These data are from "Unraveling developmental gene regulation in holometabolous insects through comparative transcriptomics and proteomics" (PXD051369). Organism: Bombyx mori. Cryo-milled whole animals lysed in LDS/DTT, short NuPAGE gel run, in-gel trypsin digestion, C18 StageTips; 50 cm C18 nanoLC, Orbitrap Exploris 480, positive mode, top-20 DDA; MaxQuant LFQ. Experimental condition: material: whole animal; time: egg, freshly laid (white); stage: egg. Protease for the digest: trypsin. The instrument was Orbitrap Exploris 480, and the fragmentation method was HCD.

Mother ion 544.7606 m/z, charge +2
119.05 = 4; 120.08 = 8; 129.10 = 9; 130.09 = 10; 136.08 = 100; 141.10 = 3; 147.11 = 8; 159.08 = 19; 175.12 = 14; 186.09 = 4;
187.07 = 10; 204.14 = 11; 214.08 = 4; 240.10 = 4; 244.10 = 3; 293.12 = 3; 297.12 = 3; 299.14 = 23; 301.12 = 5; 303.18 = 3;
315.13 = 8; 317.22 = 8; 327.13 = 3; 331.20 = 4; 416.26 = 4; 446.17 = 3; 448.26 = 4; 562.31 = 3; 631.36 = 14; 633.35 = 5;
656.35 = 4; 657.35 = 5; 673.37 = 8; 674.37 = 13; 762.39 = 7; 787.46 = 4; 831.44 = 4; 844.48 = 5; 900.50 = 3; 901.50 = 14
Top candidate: YYEANM(cam)IK
Est. probability: 45%
Alternative assignments: other (55%)
Measured neutral mass: 1087.507 Da
Fragment annotation: 129.10 is y1-H2O | 130.09 is y1-NH3 | 136.08 is immonium Y | 147.11 is y1 | 186.09 is int. AN | 293.12 is int. YE | 297.12 is int. EAN-H2O | 299.14 is a2 | 315.13 is int. EAN | 327.13 is b2 | 448.26 is y3 | 562.31 is y4 | 633.35 is y5 | 762.39 is y6